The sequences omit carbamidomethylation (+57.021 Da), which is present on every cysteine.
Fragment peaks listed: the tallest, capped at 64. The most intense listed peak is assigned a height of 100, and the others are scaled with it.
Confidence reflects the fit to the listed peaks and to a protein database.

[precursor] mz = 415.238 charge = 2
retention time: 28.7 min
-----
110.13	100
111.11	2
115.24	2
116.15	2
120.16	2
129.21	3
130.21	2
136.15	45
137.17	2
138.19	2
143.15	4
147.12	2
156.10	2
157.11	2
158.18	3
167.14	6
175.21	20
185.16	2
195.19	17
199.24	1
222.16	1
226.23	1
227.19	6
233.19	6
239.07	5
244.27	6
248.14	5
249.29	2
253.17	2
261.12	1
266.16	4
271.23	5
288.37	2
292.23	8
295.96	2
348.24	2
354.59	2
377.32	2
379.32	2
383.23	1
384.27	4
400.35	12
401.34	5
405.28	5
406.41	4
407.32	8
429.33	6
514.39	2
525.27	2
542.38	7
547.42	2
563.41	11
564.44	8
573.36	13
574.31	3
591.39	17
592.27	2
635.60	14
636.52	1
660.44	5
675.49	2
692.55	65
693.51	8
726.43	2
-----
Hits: {"HGAYLIR": "very strong, 99%"}
Chemical formula: C38H60N12O9 | Calculated mass: 828.4606 Da | Bond coverage: 6 of 6 | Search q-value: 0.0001 | Organism: Deinococcus radiodurans
Matched peaks:
mz,ion
136.15,imm. Y
158.18,y1-NH3
167.14,a2
175.21,y1
195.19,b2
248.14,b3-H2O
266.16,b3
271.23,y2-NH3
288.37,y2
384.27,y3-NH3
429.33,b4
542.38,b5
547.42,y4-NH3
635.60,y5
636.52,y5 13C
692.55,y6
693.51,y6 13C

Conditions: For digestion, trypsin was used. MS2 fragmentation method: HCD. Fragments were measured at unit resolution, so match them within 0.5 m/z.